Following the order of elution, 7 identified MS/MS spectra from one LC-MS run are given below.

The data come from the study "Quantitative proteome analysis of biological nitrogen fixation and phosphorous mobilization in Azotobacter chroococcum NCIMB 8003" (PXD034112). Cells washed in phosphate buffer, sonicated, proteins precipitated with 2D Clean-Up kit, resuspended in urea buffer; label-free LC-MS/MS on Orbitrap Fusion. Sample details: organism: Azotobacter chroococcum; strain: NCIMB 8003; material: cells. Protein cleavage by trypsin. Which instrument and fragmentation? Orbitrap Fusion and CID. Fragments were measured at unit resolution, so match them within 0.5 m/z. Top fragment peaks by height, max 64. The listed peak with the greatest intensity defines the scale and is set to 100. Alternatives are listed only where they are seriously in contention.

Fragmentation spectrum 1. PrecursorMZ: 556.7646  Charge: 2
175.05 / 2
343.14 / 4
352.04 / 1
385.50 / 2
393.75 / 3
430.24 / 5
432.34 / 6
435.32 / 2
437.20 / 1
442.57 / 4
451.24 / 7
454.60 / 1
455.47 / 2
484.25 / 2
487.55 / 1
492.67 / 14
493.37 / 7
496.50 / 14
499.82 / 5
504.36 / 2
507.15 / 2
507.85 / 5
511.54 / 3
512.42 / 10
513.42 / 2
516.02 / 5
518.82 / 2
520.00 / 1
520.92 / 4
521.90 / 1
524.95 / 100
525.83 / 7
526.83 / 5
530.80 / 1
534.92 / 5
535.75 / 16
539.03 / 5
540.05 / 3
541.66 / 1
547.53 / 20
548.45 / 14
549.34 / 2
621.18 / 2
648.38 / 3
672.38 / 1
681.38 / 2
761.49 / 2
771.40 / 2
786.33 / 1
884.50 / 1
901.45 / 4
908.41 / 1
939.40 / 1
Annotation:
  432.34 y(3)
  648.38 y(5)
  681.38 b(6)
Sequence: GM(ox)M(ox)LTDKER - strong, 90%
Elemental formula: C43H77N13O17S2 | Cleavages seen: 2 of 8 | Observed mass: 1111.515 Da

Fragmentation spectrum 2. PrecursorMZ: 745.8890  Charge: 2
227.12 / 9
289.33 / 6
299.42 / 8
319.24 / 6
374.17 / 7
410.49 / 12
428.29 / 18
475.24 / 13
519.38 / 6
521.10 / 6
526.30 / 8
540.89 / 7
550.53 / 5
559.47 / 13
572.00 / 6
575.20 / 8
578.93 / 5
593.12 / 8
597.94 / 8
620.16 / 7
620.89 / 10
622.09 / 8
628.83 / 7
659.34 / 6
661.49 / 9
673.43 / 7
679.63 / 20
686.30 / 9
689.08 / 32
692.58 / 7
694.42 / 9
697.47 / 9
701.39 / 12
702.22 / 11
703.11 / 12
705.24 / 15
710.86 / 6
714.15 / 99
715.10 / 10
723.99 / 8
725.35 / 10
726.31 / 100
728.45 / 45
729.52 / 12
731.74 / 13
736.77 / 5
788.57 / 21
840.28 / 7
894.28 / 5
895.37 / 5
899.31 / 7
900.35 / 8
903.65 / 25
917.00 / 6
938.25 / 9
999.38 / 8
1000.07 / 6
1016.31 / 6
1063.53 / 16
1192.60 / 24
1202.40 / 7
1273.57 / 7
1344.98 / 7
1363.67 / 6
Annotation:
  289.33 y(3)
  299.42 b(3)
  428.29 b(4)
  475.24 y(5)
  575.20 b(5)
  686.30 b(6)-17
  701.39 y(7)
  788.57 y(8)
  999.38 b(9)-17
  1063.53 y(10)
  1192.60 y(11)
  1273.57 b(12)
Sequence: GLKEM(ox)QSPESVAAK - very strong, 99%
Elemental formula: C62H107N17O23S | Cleavages seen: 8 of 13 | Observed mass: 1489.763 Da

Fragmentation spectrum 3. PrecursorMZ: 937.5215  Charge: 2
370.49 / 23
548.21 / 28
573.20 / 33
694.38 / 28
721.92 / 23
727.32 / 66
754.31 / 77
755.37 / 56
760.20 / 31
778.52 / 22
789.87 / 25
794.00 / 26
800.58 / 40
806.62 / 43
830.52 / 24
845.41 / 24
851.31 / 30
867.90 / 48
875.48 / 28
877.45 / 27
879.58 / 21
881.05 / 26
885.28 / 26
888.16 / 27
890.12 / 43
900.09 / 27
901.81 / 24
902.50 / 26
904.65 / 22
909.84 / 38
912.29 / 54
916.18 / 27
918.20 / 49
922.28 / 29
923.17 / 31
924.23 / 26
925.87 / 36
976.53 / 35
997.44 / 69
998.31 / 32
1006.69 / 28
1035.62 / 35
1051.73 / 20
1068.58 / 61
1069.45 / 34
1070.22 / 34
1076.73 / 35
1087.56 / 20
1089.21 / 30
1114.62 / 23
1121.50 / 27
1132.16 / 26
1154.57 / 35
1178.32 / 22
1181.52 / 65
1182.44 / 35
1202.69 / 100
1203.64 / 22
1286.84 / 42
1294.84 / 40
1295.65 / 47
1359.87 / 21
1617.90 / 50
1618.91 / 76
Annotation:
  754.31 y(7)
  778.52 a(7)
  806.62 b(7)
  851.31 y(8)-18
  877.45 b(8)
  997.44 y(10)
  998.31 y(10) isotope
  1068.58 y(11)
  1069.45 y(11) isotope
  1181.52 y(12)
  1182.44 y(12) isotope
  1294.84 y(13)
  1617.90 y(16)
Sequence: KQPLIIIAGADYGQGSSR - strong, 90%
Elemental formula: C82H136N24O26 | Cleavages seen: 6 of 17 | Observed mass: 1873.028 Da

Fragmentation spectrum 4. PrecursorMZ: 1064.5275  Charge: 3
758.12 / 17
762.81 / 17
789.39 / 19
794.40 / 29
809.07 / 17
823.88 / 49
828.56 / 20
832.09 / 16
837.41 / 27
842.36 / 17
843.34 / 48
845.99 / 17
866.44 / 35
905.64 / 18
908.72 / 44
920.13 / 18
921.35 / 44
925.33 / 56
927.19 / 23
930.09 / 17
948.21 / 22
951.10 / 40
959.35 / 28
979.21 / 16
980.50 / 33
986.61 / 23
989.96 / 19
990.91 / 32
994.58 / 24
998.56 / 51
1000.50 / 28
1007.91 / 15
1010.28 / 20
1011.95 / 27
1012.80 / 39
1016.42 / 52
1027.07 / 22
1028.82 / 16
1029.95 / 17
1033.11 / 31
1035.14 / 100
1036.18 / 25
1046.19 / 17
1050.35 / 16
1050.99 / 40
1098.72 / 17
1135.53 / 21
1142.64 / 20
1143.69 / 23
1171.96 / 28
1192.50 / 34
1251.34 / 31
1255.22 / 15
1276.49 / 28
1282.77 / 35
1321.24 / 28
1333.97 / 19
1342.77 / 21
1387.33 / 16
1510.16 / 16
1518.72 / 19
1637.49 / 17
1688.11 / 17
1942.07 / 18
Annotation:
  843.34 b(15)^2+
  908.72 y(8)
  951.10 b(17)^2+
  959.35 y(18)^2+
  998.56 b(9)
  1007.91 b(18)^2+
  1016.42 y(19)^2+
  1050.99 y(10)
  1142.64 b(21)^2+
  1143.69 b(10)-18
  1192.50 b(22)^2+
  1688.11 y(16)-17
Sequence: FVHGGEYHAYNPDVVNTLQAAVQQGDYAK - strong, 90%
Elemental formula: C143H207N39O45 | Cleavages seen: 9 of 28 | Observed mass: 3190.561 Da

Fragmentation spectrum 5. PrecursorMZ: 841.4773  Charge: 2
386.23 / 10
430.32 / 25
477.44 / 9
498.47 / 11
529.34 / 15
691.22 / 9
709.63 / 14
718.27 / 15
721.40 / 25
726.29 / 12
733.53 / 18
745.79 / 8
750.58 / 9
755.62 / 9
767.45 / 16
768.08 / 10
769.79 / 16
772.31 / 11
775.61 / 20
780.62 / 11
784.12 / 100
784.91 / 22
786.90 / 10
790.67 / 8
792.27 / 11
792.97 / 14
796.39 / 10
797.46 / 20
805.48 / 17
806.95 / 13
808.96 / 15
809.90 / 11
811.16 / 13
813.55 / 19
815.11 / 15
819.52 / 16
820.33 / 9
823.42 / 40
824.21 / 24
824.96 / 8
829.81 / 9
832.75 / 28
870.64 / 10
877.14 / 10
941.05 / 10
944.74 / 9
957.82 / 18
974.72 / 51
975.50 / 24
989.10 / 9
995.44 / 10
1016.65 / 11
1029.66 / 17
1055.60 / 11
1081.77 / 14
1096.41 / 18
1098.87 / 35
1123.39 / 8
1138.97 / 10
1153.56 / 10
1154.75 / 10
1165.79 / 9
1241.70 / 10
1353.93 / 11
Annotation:
  529.34 y(4) or b(5)
  755.62 y(13)^2+
  784.12 y(14)^2+
  832.75 prec-18^2+
  870.64 y(7)
  1153.56 y(10) or b(11)
  1353.93 y(12)
Sequence: DGRLSGPELVEQLIR - very strong, 98%
Elemental formula: C72H124N22O24 | Cleavages seen: 4 of 14 | Observed mass: 1680.940 Da

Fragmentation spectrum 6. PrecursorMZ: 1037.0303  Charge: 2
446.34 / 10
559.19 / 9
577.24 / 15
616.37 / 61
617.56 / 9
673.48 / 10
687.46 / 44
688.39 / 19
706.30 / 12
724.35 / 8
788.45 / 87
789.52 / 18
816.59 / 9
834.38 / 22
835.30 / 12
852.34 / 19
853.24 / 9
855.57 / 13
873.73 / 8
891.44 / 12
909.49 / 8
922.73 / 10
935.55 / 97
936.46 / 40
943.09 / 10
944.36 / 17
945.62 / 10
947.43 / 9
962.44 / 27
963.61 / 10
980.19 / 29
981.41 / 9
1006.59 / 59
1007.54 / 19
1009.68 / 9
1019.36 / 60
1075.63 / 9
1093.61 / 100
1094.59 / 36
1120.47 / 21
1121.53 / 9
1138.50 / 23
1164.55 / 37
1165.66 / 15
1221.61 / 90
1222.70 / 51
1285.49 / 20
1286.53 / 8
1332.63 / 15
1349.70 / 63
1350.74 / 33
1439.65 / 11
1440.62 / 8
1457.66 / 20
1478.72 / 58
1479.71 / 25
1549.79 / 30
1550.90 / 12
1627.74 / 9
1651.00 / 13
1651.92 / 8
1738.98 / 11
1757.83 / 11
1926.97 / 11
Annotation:
  446.34 y(4)
  577.24 b(6)-18
  616.37 y(6)
  617.56 y(6) isotope
  687.46 y(7)
  688.39 y(7) isotope
  706.30 b(7)-18
  724.35 b(7)
  788.45 y(8)
  789.52 y(8) isotope
  834.38 b(8)-18
  852.34 b(8)
  853.24 b(8) isotope
  891.44 b(9)-18
  909.49 b(9)
  935.55 y(9)
  936.46 y(9) isotope
  943.09 y(19)^2+
  962.44 b(10)-18
  963.61 b(10)-18 isotope
  1006.59 y(10)
  1007.54 y(10) isotope
  1075.63 y(11)-18
  1093.61 y(11)
  1094.59 y(11) isotope
  1120.47 b(12)-18
  1121.53 b(12)-18 isotope
  1138.50 b(12)
  1164.55 y(12)
  1165.66 y(12) isotope
  1221.61 y(13)
  1222.70 y(13) isotope
  1285.49 b(13)
  1286.53 b(13) isotope
  1332.63 y(14)-17
  1349.70 y(14)
  1350.74 y(14) isotope
  1439.65 b(15)-18
  1457.66 b(15)
  1478.72 y(15)
  1479.71 y(15) isotope
  1549.79 y(16)
  1550.90 y(16) isotope
  1627.74 b(17)
  1926.97 b(20)
Sequence: TSFSTAEQGASAFTAGLEGLK - strong, 90%
Elemental formula: C90H141N23O33 | Cleavages seen: 14 of 20 | Observed mass: 2072.046 Da

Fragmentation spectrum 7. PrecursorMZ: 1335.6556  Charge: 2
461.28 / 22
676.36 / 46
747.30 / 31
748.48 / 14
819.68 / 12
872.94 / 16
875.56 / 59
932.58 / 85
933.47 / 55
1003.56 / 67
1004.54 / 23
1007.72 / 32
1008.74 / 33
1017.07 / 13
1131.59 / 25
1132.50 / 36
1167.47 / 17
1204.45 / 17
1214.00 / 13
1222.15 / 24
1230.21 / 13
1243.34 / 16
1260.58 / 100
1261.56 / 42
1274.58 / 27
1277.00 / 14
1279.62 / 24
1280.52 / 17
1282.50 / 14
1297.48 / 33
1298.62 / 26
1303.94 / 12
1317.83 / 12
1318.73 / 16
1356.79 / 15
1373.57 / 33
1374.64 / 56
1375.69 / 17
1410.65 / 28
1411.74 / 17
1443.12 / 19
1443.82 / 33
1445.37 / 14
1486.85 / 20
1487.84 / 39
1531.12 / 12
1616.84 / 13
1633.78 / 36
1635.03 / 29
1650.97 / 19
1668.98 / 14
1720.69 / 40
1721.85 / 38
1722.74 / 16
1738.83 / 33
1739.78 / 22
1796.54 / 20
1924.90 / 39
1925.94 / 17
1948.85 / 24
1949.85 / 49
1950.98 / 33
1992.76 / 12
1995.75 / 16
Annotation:
  461.28 y(4)
  676.36 y(6)
  747.30 y(7)
  748.48 y(7) isotope
  875.56 y(9)
  932.58 y(10)
  933.47 y(10) isotope
  1003.56 y(11)
  1004.54 y(11) isotope
  1131.59 y(12)
  1132.50 y(22)^2+
  1167.47 b(10)-17
  1214.00 y(23)^2+
  1260.58 y(13)
  1261.56 y(13) isotope
  1279.62 b(11)-18
  1297.48 b(11)
  1298.62 b(11) isotope
  1373.57 y(14)
  1410.65 b(12)
  1411.74 b(12) isotope
  1486.85 y(15)
  1616.84 y(16)-17
  1633.78 y(16)
  1720.69 y(17)
  1721.85 y(17) isotope
  1738.83 b(15)
  1739.78 b(15) isotope
  1948.85 y(19)
Sequence: LMYEANPMSFIIEQAGGAATNGTQR - very strong, 99%
Elemental formula: C114H180N32O38S2 | Cleavages seen: 15 of 24 | Observed mass: 2669.297 Da